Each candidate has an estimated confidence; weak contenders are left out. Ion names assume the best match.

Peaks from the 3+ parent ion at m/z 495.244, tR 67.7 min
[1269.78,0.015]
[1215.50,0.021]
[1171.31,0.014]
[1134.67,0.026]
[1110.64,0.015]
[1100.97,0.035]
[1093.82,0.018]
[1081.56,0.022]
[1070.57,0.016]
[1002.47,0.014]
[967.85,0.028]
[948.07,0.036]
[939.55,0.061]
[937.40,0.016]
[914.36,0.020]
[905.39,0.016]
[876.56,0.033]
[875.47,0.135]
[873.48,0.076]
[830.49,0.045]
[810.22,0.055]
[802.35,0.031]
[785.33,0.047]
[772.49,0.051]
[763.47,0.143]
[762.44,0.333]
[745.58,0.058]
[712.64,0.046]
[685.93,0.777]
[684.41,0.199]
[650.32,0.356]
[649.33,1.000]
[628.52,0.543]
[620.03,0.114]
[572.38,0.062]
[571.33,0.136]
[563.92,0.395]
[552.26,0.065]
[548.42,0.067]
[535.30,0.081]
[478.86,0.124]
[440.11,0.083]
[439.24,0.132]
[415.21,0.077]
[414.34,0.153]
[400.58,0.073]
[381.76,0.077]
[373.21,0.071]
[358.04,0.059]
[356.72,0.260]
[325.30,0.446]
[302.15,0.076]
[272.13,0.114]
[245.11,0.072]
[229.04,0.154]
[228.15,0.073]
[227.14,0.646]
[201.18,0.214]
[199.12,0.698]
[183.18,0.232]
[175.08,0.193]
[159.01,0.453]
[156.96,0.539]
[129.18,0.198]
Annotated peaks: 175.08: y1, 356.72: y5(2+), 414.34: y6(2+), 478.86: y7(2+), 535.30: y8(2+), 563.92: y9(2+), 628.52: y10(2+), 685.93: y11(2+), 229.04: b2, 358.04: b3, 772.49: b7, 156.96: y1-18, 548.42: y4-17, 201.18: a2
What it could be:
1. LDEGLEDFFSRR - 99%
Modified residues: none | Explained intensity: 35% | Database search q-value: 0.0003 | Protein: Capping protein, Arp2/3 and myosin-I linker protein 3 (Carmil3, Q3UFQ8) | Taxon: Mus musculus | Observed mass: 1482.710 Da | Order not shown by the fragments: F8-R11

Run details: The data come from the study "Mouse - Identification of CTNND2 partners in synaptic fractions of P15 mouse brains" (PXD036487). Sampled organism(s): Mus musculus. Sample details: strain: Swiss; material: brain synaptic membrane fraction; time: postnatal day 15. Proteolysis was carried out with trypsin. MS2 spectra: HCD, acquired on Orbitrap Fusion. Low-resolution MS/MS; allow 0.5 m/z on fragment masses.